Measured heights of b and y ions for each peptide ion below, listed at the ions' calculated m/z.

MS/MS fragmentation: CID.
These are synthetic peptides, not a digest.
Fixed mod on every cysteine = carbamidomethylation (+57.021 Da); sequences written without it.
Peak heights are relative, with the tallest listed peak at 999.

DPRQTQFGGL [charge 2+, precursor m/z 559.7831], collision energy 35
189.123 143 y2
246.145 238 y3
299.651 16 b5²⁺
363.680 16 b6²⁺
369.188 95 b3
393.213 856 y4
437.214 111 b7²⁺
453.743 16 y8²⁺
465.725 412 b8²⁺
494.236 999 b9²⁺
497.247 111 b4
502.270 396 y9²⁺
521.272 174 y5
598.294 143 b5
622.320 95 y6
726.353 872 b6
750.378 79 y7
873.421 571 b7
906.479 16 y8
930.443 238 b8
987.464 127 b9

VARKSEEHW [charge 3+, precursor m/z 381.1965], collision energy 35
171.113 10 b2
205.097 140 y1
228.158 30 b4²⁺
271.674 20 b5²⁺
327.214 20 b3
336.195 20 b6²⁺
342.156 20 y2
344.140 20 y5²⁺
455.309 190 b4
469.246 999 b8²⁺
471.199 40 y3
486.238 50 y7²⁺
521.757 250 y8²⁺
600.241 10 y4
687.273 10 y5

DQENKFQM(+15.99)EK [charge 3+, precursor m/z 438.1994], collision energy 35
244.093 130 b2
349.663 40 y5²⁺
373.135 30 b3
413.710 30 y6²⁺
423.191 50 y3
470.731 260 y7²⁺
535.253 999 y8²⁺
551.249 50 y4
698.318 20 y5

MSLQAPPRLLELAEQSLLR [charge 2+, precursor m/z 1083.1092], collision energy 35
332.164 20 b3
460.222 41 b4
488.319 102 y4
497.779 20 b9²⁺
531.260 71 b5
554.321 10 b10²⁺
586.338 31 y10²⁺
616.378 520 y5
618.842 51 b11²⁺
628.312 31 b6
642.880 61 y11²⁺
675.384 51 b12²⁺
710.903 41 b13²⁺
720.930 10 y12²⁺
725.365 20 b7
745.420 143 y6
769.457 163 y13²⁺
816.457 153 y7
817.983 479 y14²⁺
839.453 61 b15²⁺
853.502 204 y15²⁺
881.466 71 b8
882.969 82 b16²⁺
917.531 214 y16²⁺
929.541 734 y8
939.511 224 b17²⁺
974.073 316 y17²⁺
994.550 194 b9
996.053 133 b18²⁺
1017.589 133 y18²⁺
1058.584 357 y9
1107.634 133 b10
1171.668 245 y10
1236.677 683 b11
1284.752 347 y11
1349.761 112 b12
1420.798 347 b13
1440.853 31 y12
1537.906 10 y13
1549.841 999 b14
1634.959 102 y14
1677.899 204 b15
1705.996 31 y15
1764.931 71 b16
1834.055 31 y16
1878.015 122 b17
1947.139 10 y17
1991.099 387 b18

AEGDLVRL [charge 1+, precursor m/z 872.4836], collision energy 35
373.135 22 b4
387.271 236 y3
486.219 45 b5
500.355 864 y4
585.288 67 b6
615.382 22 y5
672.404 999 y6
741.389 292 b7

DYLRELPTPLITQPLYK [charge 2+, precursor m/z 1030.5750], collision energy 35
310.176 70 y2
392.182 20 b3
423.260 20 y3
520.313 460 y4
543.285 20 b9²⁺
548.283 40 b4
599.827 30 b10²⁺
648.372 110 y5
656.369 40 b11²⁺
677.325 90 b5
692.416 10 y12²⁺
706.893 30 b12²⁺
749.419 230 y6
756.937 20 y13²⁺
790.409 330 b6
819.448 50 b14²⁺
834.988 30 y14²⁺
862.503 120 y7
875.991 30 b15²⁺
887.462 40 b7
891.530 70 y15²⁺
957.522 50 b16²⁺
973.062 999 y16²⁺
975.587 30 y8
988.510 420 b8
1072.640 250 y9
1085.563 10 b9
1173.688 30 y10
1198.647 200 b10
1270.741 290 y11
1311.731 380 b11
1383.825 60 y12
1412.778 160 b12
1512.867 130 y13
1540.837 669 b13
1668.968 10 y14
1750.974 130 b15
1914.037 70 b16

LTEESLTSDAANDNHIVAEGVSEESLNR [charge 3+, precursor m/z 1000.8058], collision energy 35
402.246 10 y3
473.224 20 b4
489.278 60 y4
560.256 30 b5
595.786 10 y11²⁺
618.321 60 y5
645.320 20 y12²⁺
673.340 50 b6
747.363 90 y6
770.392 30 y14²⁺
774.388 40 b7
799.850 20 b15²⁺
827.413 70 y15²⁺
834.395 310 y7
856.392 50 b16²⁺
861.420 20 b8
884.927 80 y16²⁺
905.926 60 b17²⁺
933.464 90 y8
941.948 170 y17²⁺
976.447 50 b9
977.467 210 y18²⁺
990.485 140 y9
1012.985 170 y19²⁺
1034.477 60 b20²⁺
1047.484 30 b10
1070.499 320 y20²⁺
1084.011 80 b21²⁺
1114.015 649 y21²⁺
1118.521 60 b11
1119.528 130 y10
1127.527 60 b22²⁺
1164.539 999 y22²⁺
1190.565 230 y11
1192.048 140 b23²⁺
1221.081 300 y23²⁺
1232.564 20 b12
1256.570 120 b24²⁺
1264.597 380 y24²⁺
1289.633 110 y12
1300.086 50 b25²⁺
1329.118 180 y25²⁺
1347.591 40 b13
1356.628 50 b26²⁺
1393.639 180 y26²⁺
1402.717 20 y13
1413.649 20 b27²⁺
1444.163 10 y27²⁺
1810.845 10 b17